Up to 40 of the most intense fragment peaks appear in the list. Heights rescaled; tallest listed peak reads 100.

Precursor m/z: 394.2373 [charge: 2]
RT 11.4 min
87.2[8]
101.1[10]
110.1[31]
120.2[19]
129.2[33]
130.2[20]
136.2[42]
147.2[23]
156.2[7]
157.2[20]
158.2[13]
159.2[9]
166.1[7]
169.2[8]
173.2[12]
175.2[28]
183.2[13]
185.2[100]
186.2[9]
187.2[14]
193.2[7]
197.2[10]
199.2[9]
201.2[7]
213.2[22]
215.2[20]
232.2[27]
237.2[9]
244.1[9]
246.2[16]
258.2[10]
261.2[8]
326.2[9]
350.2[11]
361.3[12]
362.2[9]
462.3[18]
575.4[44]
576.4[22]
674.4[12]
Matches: {"IVLTEGR": "near certain, 99%"}
Modifications: none; Formula: C34H62N10O11; Calculated mass: 786.4600 Da; Mass error: +0.1 ppm; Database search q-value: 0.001; Protein match: Uncharacterized protein LOC410829 isoform X1 (LOC410829, A0A7M7MWZ2); Protein positions: 1628-1634; Species: Apis mellifera; Neutral mass: 786.460 Da
Annotation: 157.2 [y(1)-H2O], 175.2 [y(1)], 185.2 [a(2)], 213.2 [b(2)], 215.2 [y(2)-NH3], 232.2 [y(2)], 326.2 [b(3)], 361.3 [y(3)], 462.3 [y(4)], 575.4 [y(5)], 576.4 [y(5) M+1], 674.4 [y(6)]

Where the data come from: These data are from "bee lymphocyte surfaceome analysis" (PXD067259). The sample analysed here came from Apis mellifera. Hemolymph hemocytes pelleted, washed with EDTA-DPBS or EDTA-ABC, cell-surface shaving with trypsin 1 h at 37°C, supernatant further digested 16 h, Omix tip cleanup; nano LC (uPAC column) on Orbitrap Exploris 240, 60 min DDA shotgun. Experimental condition: material: hemocytes; extract: cell-surface tryptic shaving peptides. The peptides result from digestion with trypsin. Instrument: Orbitrap Exploris 240, HCD. Low-resolution MS/MS; allow 0.5 m/z on fragment masses.